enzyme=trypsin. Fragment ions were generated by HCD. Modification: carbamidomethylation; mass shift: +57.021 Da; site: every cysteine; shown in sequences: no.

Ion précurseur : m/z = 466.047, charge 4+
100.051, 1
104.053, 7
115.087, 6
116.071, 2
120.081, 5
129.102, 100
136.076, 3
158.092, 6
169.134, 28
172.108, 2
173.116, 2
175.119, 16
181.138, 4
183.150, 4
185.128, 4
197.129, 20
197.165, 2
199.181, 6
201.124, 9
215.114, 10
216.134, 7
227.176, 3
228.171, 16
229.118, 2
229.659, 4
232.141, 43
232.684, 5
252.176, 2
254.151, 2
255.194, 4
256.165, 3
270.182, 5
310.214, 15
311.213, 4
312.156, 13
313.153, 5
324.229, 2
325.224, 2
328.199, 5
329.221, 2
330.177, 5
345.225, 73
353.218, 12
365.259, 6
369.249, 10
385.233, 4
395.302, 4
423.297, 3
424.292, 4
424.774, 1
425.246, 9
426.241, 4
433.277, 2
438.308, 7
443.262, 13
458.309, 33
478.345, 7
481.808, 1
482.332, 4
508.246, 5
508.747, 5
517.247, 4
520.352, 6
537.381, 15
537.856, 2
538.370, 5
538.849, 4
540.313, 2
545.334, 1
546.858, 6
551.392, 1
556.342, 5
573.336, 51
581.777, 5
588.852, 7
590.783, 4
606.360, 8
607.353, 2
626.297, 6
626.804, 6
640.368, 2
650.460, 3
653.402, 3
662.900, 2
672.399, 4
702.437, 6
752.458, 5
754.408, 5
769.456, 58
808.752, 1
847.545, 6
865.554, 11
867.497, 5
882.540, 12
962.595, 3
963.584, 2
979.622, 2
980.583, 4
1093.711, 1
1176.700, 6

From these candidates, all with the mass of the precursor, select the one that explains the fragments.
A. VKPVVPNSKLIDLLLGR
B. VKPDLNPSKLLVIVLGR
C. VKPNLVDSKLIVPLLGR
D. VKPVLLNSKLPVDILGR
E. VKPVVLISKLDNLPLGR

Option D.

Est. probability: 98%
Assignments: [(345.225, "y3"), (769.456, "y7"), (573.336, "y5"), (232.141, "y2"), (458.309, "y4"), (169.134, "PV-CO internal"), (197.129, "PV internal"), (228.171, "b2"), (175.119, "y1"), (537.381, "b5"), (310.214, "PVL internal"), (443.262, "LNSK internal"), (312.156, "PVD internal"), (882.540, "y8"), (215.114, "y2-NH3"), (201.124, "DI-CO internal"), (606.360, "y11^2+"), (438.308, "KPVL internal"), (216.134, "SK internal"), (520.352, "b5-NH3"), (546.858, "b10^2+"), (158.092, "y1-NH3"), (199.181, "LL-CO internal"), (702.437, "b13^2+"), (328.199, "y3-NH3"), (330.177, "NSK internal"), (424.292, "b4"), (672.399, "y6"), (385.233, "y7^2+"), (229.659, "y4^2+"), (962.595, "b9-NH3"), (423.297, "PVLL internal"), (227.176, "LL internal"), (650.460, "b6"), (229.118, "DI internal"), (662.900, "y12^2+"), (329.221, "SKL internal"), (325.224, "b3"), (537.856, "b10-H2O^2+"), (979.622, "b9"), (173.116, "y3^2+"), (481.808, "b9-NH3^2+"), (545.334, "y15^3+")]